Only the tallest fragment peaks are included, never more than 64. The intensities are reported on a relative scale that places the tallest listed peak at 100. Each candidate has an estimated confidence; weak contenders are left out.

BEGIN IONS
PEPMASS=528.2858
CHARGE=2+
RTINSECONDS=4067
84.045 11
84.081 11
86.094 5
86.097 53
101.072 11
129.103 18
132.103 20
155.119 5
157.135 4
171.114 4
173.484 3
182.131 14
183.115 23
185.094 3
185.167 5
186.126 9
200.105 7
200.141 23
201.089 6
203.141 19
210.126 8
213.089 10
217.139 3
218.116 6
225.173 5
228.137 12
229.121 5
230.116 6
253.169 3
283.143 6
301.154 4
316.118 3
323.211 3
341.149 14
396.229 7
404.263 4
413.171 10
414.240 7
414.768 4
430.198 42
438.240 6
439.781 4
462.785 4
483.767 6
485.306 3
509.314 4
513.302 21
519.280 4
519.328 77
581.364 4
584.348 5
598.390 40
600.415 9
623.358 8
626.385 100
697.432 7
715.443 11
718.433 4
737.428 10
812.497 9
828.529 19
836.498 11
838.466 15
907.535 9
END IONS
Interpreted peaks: [(218.12, "y2"), (430.20, "y4"), (513.30, "b4"), (626.39, "b5"), (838.47, "b7"), (483.77, "b8 2+"), (200.11, "y2-H2O"), (201.09, "y2-NH3"), (316.12, "y3-NH3"), (413.17, "y4-NH3"), (253.17, "b2-NH3"), (485.31, "a4"), (598.39, "a5"), (519.28, "precursor-H2O 2+"), (341.15, "int PDQ"), (84.05, "Imm-Q-NH3"), (86.10, "Imm-L/I"), (101.07, "Imm-Q")]
Top hit: RLWGIPDQA
Est. probability: 99%
Mods: none
Chemical formula: C48H74N14O13
Share of listed intensity explained: 44%
Backbone bonds with an ion: 4 of 8
Protein match: Cap-specific mRNA (nucleoside-2'-O-)-methyltransferase 1 (CMTR1, Q8N1G2)
Residues: 537-545
Protein's organism: Homo sapiens
Measured neutral mass: 1054.557 Da
Residues the ladder does not order: R1-G4, P6-D7

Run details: The sample was sourced from Homo sapiens. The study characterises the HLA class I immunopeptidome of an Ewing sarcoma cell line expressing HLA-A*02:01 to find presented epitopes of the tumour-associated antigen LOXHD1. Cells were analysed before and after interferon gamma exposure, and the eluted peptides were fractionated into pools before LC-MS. These peptides were analyzed without prior protease digestion. Acquired on Orbitrap Fusion with HCD.